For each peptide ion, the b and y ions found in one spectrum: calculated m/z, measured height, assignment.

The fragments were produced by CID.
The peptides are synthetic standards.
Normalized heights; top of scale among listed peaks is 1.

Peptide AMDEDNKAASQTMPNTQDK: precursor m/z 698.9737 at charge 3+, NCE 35
631.770,"1.000" b12²⁺
946.918,"0.670" y17²⁺
833.382,"0.566" y7
934.430,"0.484" y8
676.224,"0.305" b6
581.246,"0.303" b11²⁺
575.264,"0.244" y10²⁺
646.301,"0.206" y12²⁺
824.883,"0.184" y15²⁺
491.246,"0.184" y4
605.289,"0.176" y5
351.674,"0.173" y6²⁺
917.391,"0.147" b17²⁺
531.748,"0.128" y9²⁺
804.319,"0.121" b7
702.342,"0.119" y6
889.405,"0.118" y16²⁺
1161.484,"0.108" b11
974.904,"0.099" b18²⁺
517.216,"0.098" b10²⁺
562.181,"0.096" b5
1033.426,"0.090" b10
467.719,"0.089" y8²⁺
875.356,"0.086" b8
853.361,"0.085" b16²⁺
262.140,"0.073" y2
1393.572,"0.072" b13
318.112,"0.071" b3
1262.532,"0.068" b12
417.195,"0.068" y7²⁺
473.700,"0.064" b9²⁺
447.154,"0.063" b4
1062.488,"0.049" y9
745.816,"0.043" b14²⁺
390.198,"0.039" y3
1149.521,"0.037" y10
802.838,"0.036" b15²⁺
438.182,"0.035" b8²⁺
1012.438,"0.028" y18²⁺
246.127,"0.020" y4²⁺
697.290,"0.007" b13²⁺
203.085,"0.005" b2

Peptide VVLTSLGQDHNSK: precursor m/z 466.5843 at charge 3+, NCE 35
199.144,"1.000" b2
649.839,"0.540" y12²⁺
493.239,"0.307" y9²⁺
312.228,"0.116" b3
600.274,"0.095" y5
600.304,"0.095" y11²⁺
393.180,"0.083" y7²⁺
449.723,"0.083" y8²⁺
413.276,"0.056" b4
582.804,"0.032" b11²⁺
785.354,"0.029" y7
543.762,"0.029" y10²⁺
485.247,"0.021" y4
613.392,"0.019" b6
243.127,"0.017" y4²⁺
348.188,"0.012" y3
626.320,"0.009" b12²⁺
500.308,"0.009" b5
234.145,"0.007" y2
985.470,"0.007" y9
364.670,"0.006" y6²⁺
300.640,"0.005" y5²⁺
728.332,"0.005" y6
898.438,"0.004" y8
670.413,"0.004" b7
147.113,"0.004" y1
913.499,"0.003" b9
525.783,"0.003" b10²⁺
798.472,"0.001" b8
174.598,"0.001" y3²⁺

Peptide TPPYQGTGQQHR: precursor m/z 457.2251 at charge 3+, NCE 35
586.284,"1.000" y10²⁺
199.108,"0.048" b2
537.757,"0.032" y9²⁺
634.810,"0.031" y11²⁺
392.196,"0.017" y7²⁺
440.236,"0.009" y3
625.316,"0.007" y5
312.178,"0.006" y2
783.386,"0.006" y7
598.278,"0.005" b11²⁺
568.295,"0.005" y4
313.162,"0.005" y5²⁺
175.119,"0.004" y1
296.160,"0.003" b3
911.444,"0.003" y8
745.352,"0.002" b7
644.304,"0.002" b6
363.686,"0.001" y6²⁺
284.651,"0.001" y4²⁺
156.593,"0.001" y2²⁺
726.364,"0.001" y6
802.373,"0.001" b8
930.432,"0.001" b9
220.622,"0.001" y3²⁺
1058.490,"0.001" b10

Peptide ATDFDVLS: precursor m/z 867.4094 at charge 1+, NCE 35
762.367,"1.000" b7
649.283,"0.789" b6
550.214,"0.135" b5
433.229,"0.023" y4
435.187,"0.018" b4
580.298,"0.011" y5
695.325,"0.009" y6
288.119,"0.007" b3
318.202,"0.002" y3
796.372,"0.001" y7

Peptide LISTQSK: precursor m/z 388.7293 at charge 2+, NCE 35
550.283,"1.000" y5
227.175,"0.340" b2
314.207,"0.022" b3
663.367,"0.022" y6
463.251,"0.019" y4
234.145,"0.015" y2
332.187,"0.010" y6²⁺
147.113,"0.008" y1
543.314,"0.007" b5
362.203,"0.007" y3
630.346,"0.004" b6
232.129,"0.002" y4²⁺
415.255,"0.001" b4

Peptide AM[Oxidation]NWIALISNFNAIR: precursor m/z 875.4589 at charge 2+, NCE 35
821.426,"1.000" y7
734.394,"0.823" y6
1118.632,"0.663" y10
934.510,"0.553" y8
816.407,"0.417" b7
1047.595,"0.404" y9
929.491,"0.382" b8
839.940,"0.381" y14²⁺
1016.523,"0.311" b9
709.401,"0.217" y12²⁺
632.286,"0.196" b5
703.323,"0.181" b6
1575.799,"0.181" b14
1231.716,"0.174" y11
620.352,"0.168" y5
473.283,"0.167" y4
524.301,"0.128" y9²⁺
616.362,"0.127" y11²⁺
1277.635,"0.118" b11
288.203,"0.104" y2
519.202,"0.084" b4
1462.715,"0.070" b13
359.240,"0.067" y3
766.423,"0.063" y13²⁺
1130.566,"0.044" b10
1391.678,"0.031" b12
411.217,"0.027" y7²⁺
333.123,"0.020" b3

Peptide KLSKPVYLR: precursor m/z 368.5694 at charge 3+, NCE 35
647.388,"1.000" y5
451.266,"0.969" y3
550.335,"0.223" y4
288.203,"0.174" y2
457.313,"0.169" b4
329.218,"0.085" b3
327.221,"0.076" b6²⁺
175.119,"0.076" y1
226.137,"0.056" y3²⁺
488.303,"0.035" y8²⁺
242.186,"0.030" b2
775.482,"0.027" y6
277.687,"0.024" b5²⁺
408.753,"0.020" b7²⁺
229.160,"0.010" b4²⁺
862.515,"0.007" y7
465.295,"0.006" b8²⁺
275.671,"0.004" y4²⁺
388.245,"0.004" y6²⁺
653.434,"0.004" b6
554.366,"0.003" b5
121.597,"0.001" b2²⁺
144.605,"0.001" y2²⁺
816.498,"0.001" b7
929.582,"0.001" b8